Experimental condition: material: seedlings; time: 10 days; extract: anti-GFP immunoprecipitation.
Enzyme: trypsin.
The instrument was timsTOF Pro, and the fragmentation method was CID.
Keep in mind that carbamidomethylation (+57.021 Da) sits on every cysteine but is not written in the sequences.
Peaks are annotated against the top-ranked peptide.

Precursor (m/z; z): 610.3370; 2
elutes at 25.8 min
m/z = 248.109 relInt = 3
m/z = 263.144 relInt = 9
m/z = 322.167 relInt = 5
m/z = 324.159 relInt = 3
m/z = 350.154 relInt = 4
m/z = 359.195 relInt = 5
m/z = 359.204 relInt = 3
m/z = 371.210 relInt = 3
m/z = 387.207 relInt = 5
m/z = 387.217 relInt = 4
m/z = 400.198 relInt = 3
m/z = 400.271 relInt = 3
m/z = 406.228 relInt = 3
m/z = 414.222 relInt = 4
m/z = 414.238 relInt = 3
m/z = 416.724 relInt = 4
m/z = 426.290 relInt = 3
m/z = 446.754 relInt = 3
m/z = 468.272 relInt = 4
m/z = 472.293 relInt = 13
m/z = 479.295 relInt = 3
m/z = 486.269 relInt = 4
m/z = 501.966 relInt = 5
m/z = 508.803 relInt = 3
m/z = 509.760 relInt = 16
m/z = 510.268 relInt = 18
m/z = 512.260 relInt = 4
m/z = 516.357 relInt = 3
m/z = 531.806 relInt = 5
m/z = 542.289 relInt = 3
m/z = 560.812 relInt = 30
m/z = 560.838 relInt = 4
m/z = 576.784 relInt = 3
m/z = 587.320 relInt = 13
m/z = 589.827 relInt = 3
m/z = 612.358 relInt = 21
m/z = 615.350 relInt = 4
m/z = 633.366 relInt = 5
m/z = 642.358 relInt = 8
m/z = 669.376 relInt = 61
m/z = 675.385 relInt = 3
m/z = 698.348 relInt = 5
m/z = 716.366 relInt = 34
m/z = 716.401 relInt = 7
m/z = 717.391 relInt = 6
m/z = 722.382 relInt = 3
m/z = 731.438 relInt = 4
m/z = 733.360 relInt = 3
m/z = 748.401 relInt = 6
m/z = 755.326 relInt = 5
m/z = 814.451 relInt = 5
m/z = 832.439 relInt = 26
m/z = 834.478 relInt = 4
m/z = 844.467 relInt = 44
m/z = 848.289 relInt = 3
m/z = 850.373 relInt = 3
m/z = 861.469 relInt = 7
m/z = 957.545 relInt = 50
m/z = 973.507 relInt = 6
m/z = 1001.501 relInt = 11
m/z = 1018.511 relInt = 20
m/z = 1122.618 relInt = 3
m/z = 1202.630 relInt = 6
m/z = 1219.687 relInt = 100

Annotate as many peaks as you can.
359.20 y3+ +PSR
472.29 y4+ +L
587.32 y5+ +D
716.37 y6+ +E
844.47 y7+ +K
957.55 y8+ +L
560.81 y9++ +Y
263.14 b2+ +VY
633.37 b5+ +LKE
748.40 b6+ +D
861.47 b7+ +L
698.35 y6-H2O+
414.22 y7-NH3++
615.35 b5-H2O+
1219.69 parent+

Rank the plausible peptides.
VYLKEDLPSR (confident, 99%)

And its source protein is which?
Alkaline-phosphatase-like family protein (At4g29680, Q9SU83), residues 387 to 396; the same sequence is also encoded elsewhere (other genes: 2).

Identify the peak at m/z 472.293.
Peak at m/z 472.293, assigned y4+: the last 4 residues (LPSR), charge 1+.

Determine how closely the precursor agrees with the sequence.
Theoretical m/z = 610.3377, thus error = -1.1 ppm.

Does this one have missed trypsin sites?
The peptide has 1, after K4.